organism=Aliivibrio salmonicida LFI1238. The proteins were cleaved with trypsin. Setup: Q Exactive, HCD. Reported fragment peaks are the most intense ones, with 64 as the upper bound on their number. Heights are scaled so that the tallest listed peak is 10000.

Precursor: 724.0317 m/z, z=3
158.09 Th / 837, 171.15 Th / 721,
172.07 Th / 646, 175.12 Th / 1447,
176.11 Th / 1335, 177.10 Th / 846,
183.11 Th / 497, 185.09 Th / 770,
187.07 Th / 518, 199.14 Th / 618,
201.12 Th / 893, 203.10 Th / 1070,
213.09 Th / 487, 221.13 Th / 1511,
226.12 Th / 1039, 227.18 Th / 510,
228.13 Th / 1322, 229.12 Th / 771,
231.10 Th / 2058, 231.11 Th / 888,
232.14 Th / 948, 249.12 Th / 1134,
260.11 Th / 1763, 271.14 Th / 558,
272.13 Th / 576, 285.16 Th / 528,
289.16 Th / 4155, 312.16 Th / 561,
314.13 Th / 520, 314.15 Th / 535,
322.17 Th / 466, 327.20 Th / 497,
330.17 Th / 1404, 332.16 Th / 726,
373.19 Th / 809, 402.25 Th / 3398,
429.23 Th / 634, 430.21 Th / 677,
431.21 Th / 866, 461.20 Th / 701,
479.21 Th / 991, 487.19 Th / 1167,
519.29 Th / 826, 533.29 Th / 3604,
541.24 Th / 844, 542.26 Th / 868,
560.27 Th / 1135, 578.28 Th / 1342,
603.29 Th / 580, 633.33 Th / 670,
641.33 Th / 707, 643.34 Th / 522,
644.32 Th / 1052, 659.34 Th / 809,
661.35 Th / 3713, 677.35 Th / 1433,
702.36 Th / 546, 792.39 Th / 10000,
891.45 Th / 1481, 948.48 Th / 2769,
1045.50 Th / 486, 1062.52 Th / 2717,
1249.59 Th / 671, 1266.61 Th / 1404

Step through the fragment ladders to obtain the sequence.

From precursor m/z 724.0317 and charge 3+, the neutral mass comes to 2169.073 Da.

Here is the y series, read from the C-terminus and starting from water plus a proton (19.018):
y1 175.12: +156.10 = R
y2 232.14: +57.02 = G
y3 289.16: +57.02 = G
y4 402.25: +113.09 = L/I
y5 533.29: +131.04 = M
y6 661.35: +128.06 = Q
y7 792.39: +131.04 = M
y8 891.45: +99.06 = V
y9 948.48: +57.03 = G
y10 1062.52: +114.04 = N
y12 1266.61: +204.09 = a gap that fits F + G (order open)
From the final y ion to the whole peptide (MH+): 903.47 = a gap (residues unknown)

For the b series, read from the N-terminus and start from a proton (1.007):
b2 249.12: +248.11 = a gap that fits F + T (order open)
b4 479.21: +230.09 = a gap that fits E + T, or M + V (order open)
b5 578.28: +99.07 = V
b6 677.35: +99.07 = V

Given the precursor mass, the b ion at 677.35 and the y ion at 1266.61 break bonds that are 227.13 apart: a gap that fits A + R, or L/I + N, or Q + V (order open)

Reading, N- to C-terminus: [248.11][230.09]VV[227.13][204.09]NGVMQMLGGR (unresolved stretches are given as masses). Each L may be isoleucine.

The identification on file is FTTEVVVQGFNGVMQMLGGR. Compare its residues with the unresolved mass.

- FT: calculated 248.116, observed 248.11
- TE: calculated 230.090, observed 230.09
- VQ: calculated 227.127, observed 227.13
- GF: calculated 204.090, observed 204.09
Peptide mass: 2169.071 Da (calculated).

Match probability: 99%
Peak identities:
y1	175.12
y2	232.14
y3	289.16
y4	402.25
y5	533.29
y6	661.35
y7	792.39
y8	891.45
y9	948.48
y10	1062.52
y12	1266.61
y18+++	641.33
b2	249.12
b4	479.21
b5	578.28
b6	677.35
y1-NH3	158.09
y3-NH3	272.13
y6-NH3	644.32
y10-NH3	1045.50
y12-NH3	1249.59
b2-H2O	231.11
b3-H2O	332.16
b4-H2O	461.20
b5-H2O	560.27
b6-H2O	659.34
a2	221.13
VV-CO internal	171.15
NG internal	172.07
TT-H2O internal	185.09
VV internal	199.14
EV-CO internal	201.12
TT internal	203.10
TE-H2O internal	213.09
VQ internal	228.13
EV internal	229.12
TE internal	231.10
MQ internal	260.11
NGV internal	271.14
VQG internal	285.16
TEV-H2O internal	312.16
VVQ internal	327.20
TEV internal	330.17
QML internal	373.19
TEVV internal	429.23
QMLG internal	430.21
TTEV internal	431.21